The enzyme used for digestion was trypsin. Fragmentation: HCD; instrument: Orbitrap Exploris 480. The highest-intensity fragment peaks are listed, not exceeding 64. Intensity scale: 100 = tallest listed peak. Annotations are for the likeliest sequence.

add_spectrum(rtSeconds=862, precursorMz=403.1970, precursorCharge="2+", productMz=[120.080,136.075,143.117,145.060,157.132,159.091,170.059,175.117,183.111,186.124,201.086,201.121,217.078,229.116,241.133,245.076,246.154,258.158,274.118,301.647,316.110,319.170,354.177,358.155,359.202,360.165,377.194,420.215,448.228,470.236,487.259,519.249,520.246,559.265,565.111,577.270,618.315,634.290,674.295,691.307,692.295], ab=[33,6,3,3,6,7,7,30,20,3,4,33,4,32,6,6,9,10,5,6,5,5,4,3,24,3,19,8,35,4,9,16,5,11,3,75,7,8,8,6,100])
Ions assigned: 175.117 is y1 +R | 246.154 is y2 +A | 377.194 is y3 +M | 448.228 is y4 +A | 577.270 is y5 +E | 692.295 is y6 +D | 229.116 is b2 +LD | 358.155 is b3 +E | 360.165 is y3-NH3 | 559.265 is y5-H2O | 201.121 is a2 | 201.086 is EA internal | 217.078 is DE-CO internal | 245.076 is DE internal | 274.118 is AMA internal | 316.110 is DEA internal
Putative peptide: LDEAMAR [fairly confident, 95%]
Modifications: none
Explained intensity: 63%
Bond coverage: 6 of 6
Neutral mass: 804.379 Da